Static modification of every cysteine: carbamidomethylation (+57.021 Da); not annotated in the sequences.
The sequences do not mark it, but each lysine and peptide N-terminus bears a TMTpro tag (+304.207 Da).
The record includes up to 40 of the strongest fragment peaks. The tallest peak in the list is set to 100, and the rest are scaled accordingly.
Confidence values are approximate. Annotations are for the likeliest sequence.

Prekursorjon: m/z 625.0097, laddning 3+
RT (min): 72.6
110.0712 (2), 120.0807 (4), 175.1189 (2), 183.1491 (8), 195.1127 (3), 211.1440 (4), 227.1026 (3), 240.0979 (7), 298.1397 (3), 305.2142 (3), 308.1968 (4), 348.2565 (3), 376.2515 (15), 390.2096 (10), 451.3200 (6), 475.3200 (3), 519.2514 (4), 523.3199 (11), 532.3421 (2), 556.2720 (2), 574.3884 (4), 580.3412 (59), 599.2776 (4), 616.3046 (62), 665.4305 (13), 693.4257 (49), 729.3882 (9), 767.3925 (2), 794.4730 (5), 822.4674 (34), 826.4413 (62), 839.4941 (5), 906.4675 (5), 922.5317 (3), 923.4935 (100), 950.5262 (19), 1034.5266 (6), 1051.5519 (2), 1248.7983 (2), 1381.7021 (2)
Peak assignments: 175.1189 -> y1 +R, 390.2096 -> y4 +ASG, 519.2514 -> y5 +E, 616.3046 -> y6 +P, 729.3882 -> y7 +L, 826.4413 -> y8 +P, 923.4935 -> y9 +P, 1051.5519 -> y10 +Q, 376.2515 -> b1 +A, 523.3199 -> b2 +F, 580.3412 -> b3 +G, 693.4257 -> b4 +L, 822.4674 -> b5 +E, 950.5262 -> b6 +Q, 599.2776 -> y6-NH3, 906.4675 -> y9-NH3, 1034.5266 -> y10-NH3, 348.2565 -> a1, 665.4305 -> a4, 794.4730 -> a5, 922.5317 -> a6, 183.1491 -> int PL-CO, 195.1127 -> int PP, 211.1440 -> int PL, 227.1026 -> int PE, 298.1397 -> int PEA, 308.1968 -> int PPL, 120.0807 -> immonium F, 305.2142 -> intact tag
Interpretation: AFGLEQPPLPEASGR, probability 0.99
Modified residues: only the fixed ones; Molecular formula: C78[13C]7H134N20[15N]2O25; Calculated monoisotopic mass: 1872.0066 Da; Precursor mass error: +0.4 ppm; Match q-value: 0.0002; Neutral mass: 1872.007 Da

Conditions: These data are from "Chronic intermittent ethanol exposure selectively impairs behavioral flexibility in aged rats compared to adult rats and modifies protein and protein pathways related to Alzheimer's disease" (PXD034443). The analysed material came from Rattus norvegicus. Conditions of this sample: material: hippocampus; time: aged (70 weeks old at start); tmt mix: ethanol gavage and water gavage rats; fraction: 1. Protein digestion was performed with trypsin. Note that the instrument was Q Exactive HF.